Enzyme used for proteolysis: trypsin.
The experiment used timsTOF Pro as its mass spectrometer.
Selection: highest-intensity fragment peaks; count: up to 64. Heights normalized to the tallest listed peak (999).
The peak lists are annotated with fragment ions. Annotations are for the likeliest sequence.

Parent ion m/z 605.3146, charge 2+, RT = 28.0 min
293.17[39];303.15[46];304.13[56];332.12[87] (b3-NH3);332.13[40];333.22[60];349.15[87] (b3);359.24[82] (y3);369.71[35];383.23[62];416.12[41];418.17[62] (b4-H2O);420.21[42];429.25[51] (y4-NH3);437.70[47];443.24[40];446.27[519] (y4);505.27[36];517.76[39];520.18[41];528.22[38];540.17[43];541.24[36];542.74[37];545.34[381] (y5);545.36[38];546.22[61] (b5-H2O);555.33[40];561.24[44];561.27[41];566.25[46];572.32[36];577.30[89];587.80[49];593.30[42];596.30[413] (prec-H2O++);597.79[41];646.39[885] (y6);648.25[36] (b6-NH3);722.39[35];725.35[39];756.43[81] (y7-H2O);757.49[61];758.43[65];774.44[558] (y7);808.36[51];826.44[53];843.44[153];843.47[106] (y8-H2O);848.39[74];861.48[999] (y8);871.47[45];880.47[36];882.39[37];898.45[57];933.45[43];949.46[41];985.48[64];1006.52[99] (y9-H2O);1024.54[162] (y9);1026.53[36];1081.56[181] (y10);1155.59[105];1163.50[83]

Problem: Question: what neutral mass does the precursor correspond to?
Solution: With 1.00728 as the proton mass, (m/z − 1.00728) × 2 = 1208.615 Da.

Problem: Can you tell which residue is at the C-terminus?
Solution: R (arginine).

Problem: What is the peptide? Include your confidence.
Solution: QGYSQTVSLAR, 99%

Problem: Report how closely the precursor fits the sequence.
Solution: The expected m/z is 605.3148, making the error -0.3 ppm.